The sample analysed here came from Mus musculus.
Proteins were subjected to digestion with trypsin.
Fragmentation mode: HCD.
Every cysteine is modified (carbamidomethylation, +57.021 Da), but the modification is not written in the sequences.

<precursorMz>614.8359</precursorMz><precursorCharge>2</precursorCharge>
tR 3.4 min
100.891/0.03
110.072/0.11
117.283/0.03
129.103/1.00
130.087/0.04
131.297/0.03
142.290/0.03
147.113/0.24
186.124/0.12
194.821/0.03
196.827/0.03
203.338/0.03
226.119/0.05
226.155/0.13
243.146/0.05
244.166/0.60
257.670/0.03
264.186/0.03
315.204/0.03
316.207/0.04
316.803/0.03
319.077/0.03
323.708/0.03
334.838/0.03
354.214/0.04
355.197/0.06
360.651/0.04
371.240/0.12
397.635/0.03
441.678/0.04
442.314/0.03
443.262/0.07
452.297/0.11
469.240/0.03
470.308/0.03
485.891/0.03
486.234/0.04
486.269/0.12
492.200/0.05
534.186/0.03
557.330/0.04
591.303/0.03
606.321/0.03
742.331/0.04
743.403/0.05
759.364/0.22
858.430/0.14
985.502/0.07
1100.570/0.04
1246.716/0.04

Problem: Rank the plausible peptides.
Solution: KGGKVTGDNQPK
Confidence: secure

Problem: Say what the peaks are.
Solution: y1-H2O at 129.103, y1-NH3 at 130.087, y1 at 147.113, b2 at 186.124, b3-NH3 at 226.119, y2-H2O at 226.155, b3 at 243.146, y2 at 244.166, b4-NH3 at 354.214, y3-NH3 at 355.197, b4 at 371.240, a5 at 442.314, b5-H2O at 452.297, y4-NH3 at 469.240, b5 at 470.308, y4 at 486.269, p-NH3++ at 606.321, y7-NH3 at 742.331, b8 at 743.403, y7 at 759.364, y8 at 858.430, b10 at 985.502, y11 at 1100.570

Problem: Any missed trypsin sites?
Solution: 2, located after K1 and K4.